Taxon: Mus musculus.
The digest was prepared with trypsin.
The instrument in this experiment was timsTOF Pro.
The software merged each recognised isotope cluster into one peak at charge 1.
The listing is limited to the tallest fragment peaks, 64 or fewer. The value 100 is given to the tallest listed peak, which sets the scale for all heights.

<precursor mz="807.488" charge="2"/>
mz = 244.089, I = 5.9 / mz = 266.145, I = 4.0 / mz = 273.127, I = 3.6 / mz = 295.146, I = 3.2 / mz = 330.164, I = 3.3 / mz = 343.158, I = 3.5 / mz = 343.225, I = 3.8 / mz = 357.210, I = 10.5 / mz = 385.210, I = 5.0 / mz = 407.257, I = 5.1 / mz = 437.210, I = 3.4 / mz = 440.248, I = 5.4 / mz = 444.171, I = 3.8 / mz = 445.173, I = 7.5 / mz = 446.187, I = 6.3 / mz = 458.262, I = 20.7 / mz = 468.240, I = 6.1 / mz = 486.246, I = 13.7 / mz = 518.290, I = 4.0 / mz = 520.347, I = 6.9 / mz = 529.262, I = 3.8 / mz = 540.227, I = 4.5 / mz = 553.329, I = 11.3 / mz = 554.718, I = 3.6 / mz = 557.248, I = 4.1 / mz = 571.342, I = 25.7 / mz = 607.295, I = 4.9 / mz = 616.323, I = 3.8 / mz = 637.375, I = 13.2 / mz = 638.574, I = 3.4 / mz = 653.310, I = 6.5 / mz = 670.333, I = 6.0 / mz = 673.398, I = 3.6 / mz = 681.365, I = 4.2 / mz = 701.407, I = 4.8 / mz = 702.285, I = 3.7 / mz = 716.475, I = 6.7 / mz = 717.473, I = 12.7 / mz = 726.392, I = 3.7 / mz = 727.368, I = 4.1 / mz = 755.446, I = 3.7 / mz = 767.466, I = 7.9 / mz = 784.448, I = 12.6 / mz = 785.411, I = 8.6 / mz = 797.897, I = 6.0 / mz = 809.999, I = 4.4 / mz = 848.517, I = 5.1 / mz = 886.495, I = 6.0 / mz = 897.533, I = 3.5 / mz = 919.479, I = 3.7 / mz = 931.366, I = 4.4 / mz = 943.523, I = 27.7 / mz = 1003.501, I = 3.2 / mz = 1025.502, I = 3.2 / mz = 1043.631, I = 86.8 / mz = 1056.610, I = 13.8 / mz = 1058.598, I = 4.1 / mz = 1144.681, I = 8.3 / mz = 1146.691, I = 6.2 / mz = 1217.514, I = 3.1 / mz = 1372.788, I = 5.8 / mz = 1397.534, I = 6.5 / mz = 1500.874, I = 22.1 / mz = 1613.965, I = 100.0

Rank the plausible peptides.
LKDLTPVMPVIFIK
Probability: 99%

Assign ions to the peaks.
p: 1613.965
y9: 1043.631
b5: 571.342
y13: 1500.874
internal KDLT: 458.262
internal PVMPVI: 637.375
b5-18: 553.329
b3: 357.210
y10: 1144.681
b7: 767.466
y4: 520.347
y6: 716.475
y12: 1372.788
internal DLT: 330.164